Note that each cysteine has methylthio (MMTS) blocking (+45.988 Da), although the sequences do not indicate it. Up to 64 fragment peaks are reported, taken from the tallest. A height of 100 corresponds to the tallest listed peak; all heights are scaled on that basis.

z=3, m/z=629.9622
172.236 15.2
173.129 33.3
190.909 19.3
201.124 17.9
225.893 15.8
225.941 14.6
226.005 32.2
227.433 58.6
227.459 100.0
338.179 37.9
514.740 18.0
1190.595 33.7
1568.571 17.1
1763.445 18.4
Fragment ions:
173.13,a2
201.12,b2
338.18,y2
1190.60,y10
Shortlist:
* VTCPNHPDAILVEDYR	60%
Neutral mass: 1886.865 Da

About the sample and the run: The material is from Homo sapiens. Sample details: strain: HEK293T; material: whole-cell lysate; extract: none (whole-cell digest); pool: Control-PEROXO and HA-PEROXO cells combined, high pH fractionated. Digestion of the proteins employed trypsin. The instrument in this experiment was Q Exactive HF-X.